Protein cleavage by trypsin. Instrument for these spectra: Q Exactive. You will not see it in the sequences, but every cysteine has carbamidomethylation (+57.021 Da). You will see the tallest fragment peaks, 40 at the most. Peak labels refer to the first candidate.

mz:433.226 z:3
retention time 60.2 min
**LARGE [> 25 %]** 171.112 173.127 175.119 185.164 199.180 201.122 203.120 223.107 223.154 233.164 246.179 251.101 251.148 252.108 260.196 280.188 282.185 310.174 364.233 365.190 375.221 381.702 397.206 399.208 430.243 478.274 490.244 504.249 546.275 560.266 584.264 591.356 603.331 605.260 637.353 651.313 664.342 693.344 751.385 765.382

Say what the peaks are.
| m/z | ion |
|---|---|
| 199.18 | a_2 |
| 310.17 | y_2 |
| 364.23 | b_3 |
| 365.19 | int LHN |
| 397.21 | y_3 |
| 478.27 | b_4 |
| 560.27 | y_4 |
| 591.36 | b_5 |

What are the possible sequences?
  LLHNIM(ox)YSYK [99%]

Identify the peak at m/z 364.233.
That's b_3 at m/z 364.233, in other words the first 3 residues (LLH), charge 1+.